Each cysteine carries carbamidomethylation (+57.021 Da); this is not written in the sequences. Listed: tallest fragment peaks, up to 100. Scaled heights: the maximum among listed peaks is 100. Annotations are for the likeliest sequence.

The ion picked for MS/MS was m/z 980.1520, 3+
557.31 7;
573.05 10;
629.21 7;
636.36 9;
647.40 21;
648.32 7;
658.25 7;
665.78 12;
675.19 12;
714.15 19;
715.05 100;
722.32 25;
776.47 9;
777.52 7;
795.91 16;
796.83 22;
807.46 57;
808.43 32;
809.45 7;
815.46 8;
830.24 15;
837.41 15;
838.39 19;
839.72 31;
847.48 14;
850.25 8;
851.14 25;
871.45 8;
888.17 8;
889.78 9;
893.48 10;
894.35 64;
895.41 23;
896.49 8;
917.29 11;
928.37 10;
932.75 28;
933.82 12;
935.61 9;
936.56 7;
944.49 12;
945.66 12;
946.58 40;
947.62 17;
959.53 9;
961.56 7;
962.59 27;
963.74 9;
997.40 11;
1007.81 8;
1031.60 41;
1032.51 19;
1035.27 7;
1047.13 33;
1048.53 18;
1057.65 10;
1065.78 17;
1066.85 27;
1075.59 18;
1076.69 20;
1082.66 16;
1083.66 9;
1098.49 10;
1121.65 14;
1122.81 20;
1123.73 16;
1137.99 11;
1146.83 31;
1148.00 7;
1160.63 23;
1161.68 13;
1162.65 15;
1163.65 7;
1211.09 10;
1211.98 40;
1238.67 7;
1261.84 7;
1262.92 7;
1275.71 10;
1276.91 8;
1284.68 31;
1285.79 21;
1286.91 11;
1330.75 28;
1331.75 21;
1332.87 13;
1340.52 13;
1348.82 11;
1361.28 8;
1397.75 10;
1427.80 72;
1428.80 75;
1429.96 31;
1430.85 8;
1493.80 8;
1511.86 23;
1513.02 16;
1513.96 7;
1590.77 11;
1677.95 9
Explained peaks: y7 (807.46), y8 +H (944.49), y9 +S (1031.60), y10 +E (1160.63), y12 +GL (1330.75), y13 +P (1427.80), y14 +Y (1590.77), y15 +S (1677.95), y15++ (839.72), y17++ +SV (932.75), y21++ (1146.83), y22++ +E (1211.09), b5 (647.40), b6 +E (776.47), b7 +A (847.48), b8 +V (946.58), b9 +E (1075.59), b10 +S (1162.65), b11 +V (1261.84), b12 +S (1348.82), b12++ (675.19), b13 +Y (1511.86), b19++ (1066.85), b24++ (1361.28), b13-H2O (1493.80), y14++ or b14-H2O++ (795.91), b19-H2O++ or b9-H2O (1057.65), b5 iso1 (648.32), y7 iso1 (808.43), b8 iso1 (947.62), y9 iso1 (1032.51), y10 iso1 (1161.68), b10 iso1 (1163.65), y13 iso1 (1428.80), b13 iso1 (1513.02)
Call: FLEKEEAVESVSYPGLESHPSYELAK - 0.99
PTMs: none | Elemental formula: C133H200N30O45 | Precursor error: +2.0 ppm | Bond coverage: 16 of 25 | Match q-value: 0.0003 | Protein match: O-succinylhomoserine sulfhydrylase (HNR31_001906, A0A7V9Z6W7) | Order taken from the database: F1-K4, G15-L16, P20-L24, A25-K26

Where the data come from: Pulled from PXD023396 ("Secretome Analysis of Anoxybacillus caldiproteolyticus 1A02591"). The sample was prepared from Thermaerobacillus caldiproteolyticus. The sample: strain: 1A02591; material: culture supernatant (secretome); medium: casein medium (0.3% casein, 0.2% yeast extract, artificial seawater, pH 7.5); time: 12 h growth at 55°C; extract: TCA/acetone precipitated proteins, trypsin digest; genome: JAEILW000000000. Proteins were digested with trypsin. Measured on LTQ Orbitrap Elite (CID). Fragment tolerance: 0.5 m/z.